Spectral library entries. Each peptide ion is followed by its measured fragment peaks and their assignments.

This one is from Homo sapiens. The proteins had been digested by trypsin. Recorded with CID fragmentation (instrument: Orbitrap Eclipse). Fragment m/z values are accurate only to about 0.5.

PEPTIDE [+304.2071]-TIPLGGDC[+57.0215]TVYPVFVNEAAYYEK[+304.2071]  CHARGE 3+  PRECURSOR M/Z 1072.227
(366.1,15)  (451.3,28) [y1]
(519.4,25) [b2]  (580.4,35) [y2]
(598.4,17) [b3-18]  (651.0,33)
(657.3,56)  (658.3,16)
(729.5,12) [b4]  (741.7,16) [b11^2]
(743.5,64) [y3]  (744.5,14) [y3+i]
(828.5,12)  (862.4,22)
(867.7,40) [y12^2]  (906.5,45) [y4]
(907.5,14) [y4+i]  (949.2,41) [y13^2]
(959.5,12) [y5-18]  (962.5,12) [b15^2]
(963.2,17)  (977.5,26) [y5]
(991.5,23)  (992.5,17)
(999.7,14)  (1005.3,15)
(1006.2,14)  (1028.6,12)
(1039.2,28)  (1044.7,16)
(1048.6,19) [y6]  (1054.6,14)
(1084.3,15) [b17^2]  (1119.7,17) [b18^2]
(1142.3,79)  (1143.2,32)
(1154.8,32)  (1155.8,35)
(1156.7,18)  (1210.7,67)
(1236.6,14) [b20^2]  (1237.3,26)
(1277.4,16)  (1291.7,20) [y8]
(1318.1,12) [b21^2]  (1318.8,100) [b10]
(1319.7,39) [b10+i]  (1320.8,14)
(1340.0,20)  (1383.4,13)
(1406.1,48)  (1406.7,21)
(1407.3,12)  (1481.8,72) [b11]
(1482.8,42) [b11+i]  (1483.7,15)
(1487.1,90)  (1487.9,46)
(1588.6,12)  (1670.0,20)
(1678.0,18) [b13]  (1678.9,13) [b13+i]
(1734.0,18) [y12]  (1734.9,14) [y12+i]
Assignment confidence: 99%

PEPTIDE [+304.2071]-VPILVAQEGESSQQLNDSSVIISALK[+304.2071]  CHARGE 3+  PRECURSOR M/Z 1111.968
(404.3,44) [b1]  (451.3,47) [y1]
(564.4,48) [y2]  (614.5,17) [b3]
(635.5,25) [y3]  (636.5,10) [y3+i]
(722.5,99) [y4]  (723.5,24) [y4+i]
(727.5,12) [b4]  (826.7,41) [b5]
(827.6,12) [b5+i]  (835.6,67) [y5]
(836.6,17) [y5+i]  (886.1,16) [b14^2]
(897.6,18) [b6]  (942.7,49) [b15^2]
(948.7,73) [y6]  (949.7,31) [y6+i]
(1025.6,20) [b7]  (1026.6,10) [b7+i]
(1047.8,21) [y7]  (1058.7,18)
(1059.7,93)  (1068.9,10)
(1080.2,13)  (1134.7,18) [y8]
(1135.7,12) [y8+i]  (1154.8,25) [b8]
(1155.8,15) [b8+i]  (1176.0,13)
(1184.9,74) [b20-18^2]  (1185.7,19)
(1193.9,12) [b20^2]  (1199.6,12)
(1222.6,10)  (1227.0,11)
(1232.9,12)  (1241.5,15)
(1250.5,73) [b21^2]  (1251.2,18)
(1255.0,10) [y21^2]  (1284.6,11)
(1297.4,19)  (1298.6,13)
(1307.0,100) [b22^2]  (1307.8,26)
(1336.8,11) [y10]  (1340.9,26) [b10]
(1341.8,20) [b10+i]  (1350.8,18)
(1377.0,56) [b24-18^2]  (1377.8,20)
(1385.9,13) [b24^2]  (1428.0,13) [b11]
(1429.1,13) [b11+i]  (1434.1,16)
(1442.7,70) [b25^2]  (1443.5,15)
(1450.9,17) [y11]  (1451.9,11) [y11+i]
(1515.0,10) [b12]  (1642.9,15) [b13]
(1771.0,12) [b14]  (1884.1,12) [b15]
Assignment confidence: 99%